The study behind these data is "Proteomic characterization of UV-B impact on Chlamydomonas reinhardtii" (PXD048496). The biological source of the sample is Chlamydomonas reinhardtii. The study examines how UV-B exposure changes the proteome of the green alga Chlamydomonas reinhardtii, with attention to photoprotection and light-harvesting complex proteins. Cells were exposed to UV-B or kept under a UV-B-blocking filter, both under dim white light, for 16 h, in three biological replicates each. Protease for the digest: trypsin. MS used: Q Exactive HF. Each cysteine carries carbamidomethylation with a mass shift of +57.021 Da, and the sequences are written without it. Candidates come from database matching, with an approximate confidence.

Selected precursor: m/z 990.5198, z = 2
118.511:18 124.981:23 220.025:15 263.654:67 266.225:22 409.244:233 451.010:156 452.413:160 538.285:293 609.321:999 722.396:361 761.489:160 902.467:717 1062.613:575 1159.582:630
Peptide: [Gln->pyro-Glu]-QALLEALVQEPDRNVSSK (fairly confident, 90%)
Mods: cyclisation to pyroglutamate on the N-terminus | Calculated mass: 1979.0324 Da | Precursor mass error: -3.7 ppm | Cleavages seen: 6 of 17 | Protein match: TOG domain-containing protein (CHLRE_14g633750v5, A0A2K3CZ10) | Position in protein: 104-121 | Protein's organism: Chlamydomonas reinhardtii
Assignments: 609.321 b6 | 902.467 y8 | 1159.582 y10 | 722.396 b7 | 538.285 b5 | 409.244 b4